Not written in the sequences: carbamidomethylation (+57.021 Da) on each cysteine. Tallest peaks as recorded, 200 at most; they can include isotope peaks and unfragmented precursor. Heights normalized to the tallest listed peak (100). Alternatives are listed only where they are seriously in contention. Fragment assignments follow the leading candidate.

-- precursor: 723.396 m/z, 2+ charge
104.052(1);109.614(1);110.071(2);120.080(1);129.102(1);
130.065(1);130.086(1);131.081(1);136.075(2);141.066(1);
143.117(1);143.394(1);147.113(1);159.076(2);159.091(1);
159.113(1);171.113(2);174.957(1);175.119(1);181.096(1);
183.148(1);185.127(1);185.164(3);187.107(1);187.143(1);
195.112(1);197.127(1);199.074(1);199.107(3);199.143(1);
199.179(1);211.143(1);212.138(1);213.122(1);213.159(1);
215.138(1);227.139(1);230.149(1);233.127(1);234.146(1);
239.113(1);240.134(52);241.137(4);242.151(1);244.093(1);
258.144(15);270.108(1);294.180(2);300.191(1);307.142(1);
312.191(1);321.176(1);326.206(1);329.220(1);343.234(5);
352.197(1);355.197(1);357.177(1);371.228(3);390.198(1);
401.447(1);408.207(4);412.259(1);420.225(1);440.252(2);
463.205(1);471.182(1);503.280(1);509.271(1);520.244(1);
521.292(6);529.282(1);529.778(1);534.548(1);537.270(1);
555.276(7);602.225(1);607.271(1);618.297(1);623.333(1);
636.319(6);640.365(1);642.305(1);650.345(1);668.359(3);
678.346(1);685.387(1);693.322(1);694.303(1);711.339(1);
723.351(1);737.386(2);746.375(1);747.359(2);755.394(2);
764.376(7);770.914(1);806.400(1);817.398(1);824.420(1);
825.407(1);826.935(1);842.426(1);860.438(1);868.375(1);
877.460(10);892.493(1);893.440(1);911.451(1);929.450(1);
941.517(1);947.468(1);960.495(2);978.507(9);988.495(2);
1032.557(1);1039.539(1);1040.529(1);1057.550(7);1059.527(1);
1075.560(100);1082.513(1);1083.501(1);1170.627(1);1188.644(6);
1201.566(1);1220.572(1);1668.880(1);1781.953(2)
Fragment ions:
147.113 → y1 +K
234.146 → y2 +S
321.176 → y3 +S
408.207 → y4 +S
521.292 → y5 +L
636.319 → y6 +D
764.376 → y7 +Q
877.460 → y8 +L
978.507 → y9 +T
1075.560 → y10 +P
1188.644 → y11 +I
159.076 → b2 +AS
258.144 → b3 +V
371.228 → b4 +I
129.102 → y1-H2O
130.086 → y1-NH3
390.198 → y4-H2O
503.280 → y5-H2O
860.438 → y8-NH3
960.495 → y9-H2O
1057.550 → y10-H2O
529.282 → y10-H2O++
1170.627 → y11-H2O
141.066 → b2-H2O
240.134 → b3-H2O
131.081 → a2
230.149 → a3
343.234 → a4
159.113 → internal SV-CO
171.113 → internal PT-CO
181.096 → internal PT-H2O
183.148 → internal IP-CO
185.164 → internal VI-CO
187.107 → internal SV
187.143 → internal TL-CO
197.127 → internal TL-H2O
199.107 → internal PT
211.143 → internal IP
213.159 → internal VI
215.138 → internal TL
242.151 → internal LQ
244.093 → internal QD
294.180 → internal IPT-H2O
300.191 → internal SVI
312.191 → internal IPT
357.177 → internal LQD
440.252 → internal PTLQ
555.276 → internal PTLQD
668.359 → internal PTLQDL
241.137 → b3-H2O M+1
Likeliest peptide: ASVIPTLQDLSSSK
Probability: 99%
Modifications: none; Molecular formula: C62H108N16O23; Calculated mass: 1444.7773 Da; Backbone bonds with an ion: 12 of 13; Precursor neutral mass: 1444.777 Da; Order taken from the database: A1-S2

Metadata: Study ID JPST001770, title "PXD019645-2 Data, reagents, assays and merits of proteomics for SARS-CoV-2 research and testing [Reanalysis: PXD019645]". Digest: trypsin. The mass spectrometer used for acquisition was Orbitrap Fusion Lumos.